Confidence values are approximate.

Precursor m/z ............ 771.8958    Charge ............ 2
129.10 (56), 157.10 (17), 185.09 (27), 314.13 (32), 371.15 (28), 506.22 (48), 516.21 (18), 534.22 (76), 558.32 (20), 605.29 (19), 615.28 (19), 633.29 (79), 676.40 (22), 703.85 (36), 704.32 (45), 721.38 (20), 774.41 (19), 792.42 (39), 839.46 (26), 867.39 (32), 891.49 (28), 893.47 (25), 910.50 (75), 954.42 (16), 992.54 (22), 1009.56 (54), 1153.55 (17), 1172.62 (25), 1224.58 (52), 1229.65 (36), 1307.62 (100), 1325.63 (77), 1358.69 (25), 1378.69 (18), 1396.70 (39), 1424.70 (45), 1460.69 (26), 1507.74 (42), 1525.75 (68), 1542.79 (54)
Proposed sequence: SPEGYVAYSKAATVT-[-0.9840]
P(correct): 0.99
Close rivals: none
Mods: amidation on the C-terminus
Chemical formula: C69H107N17O23
Precursor mass error: +2.9 ppm
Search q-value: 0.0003
Organism: Bos taurus
Precursor neutral mass: 1541.777 Da
What each peak is:
157.10	a2
185.09	b2
314.13	b3
371.15	b4
506.22	a5
516.21	b5-18
534.22	b5
605.29	a6
615.28	b6-18
633.29	b6
676.40	y7
703.85	b14-18(2+)
704.32	b7
839.46	y8
867.39	b8
893.47	y9-17
910.50	y9
954.42	b9
992.54	y10-17
1009.56	y10
1153.55	b11
1172.62	y11
1224.58	b12
1229.65	y12
1307.62	b13-18
1325.63	b13
1358.69	y13
1396.70	a14
1424.70	b14

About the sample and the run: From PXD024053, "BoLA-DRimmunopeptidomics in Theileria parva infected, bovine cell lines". The sample comes from Bos taurus. A protease was not used on the sample before the peptides were measured.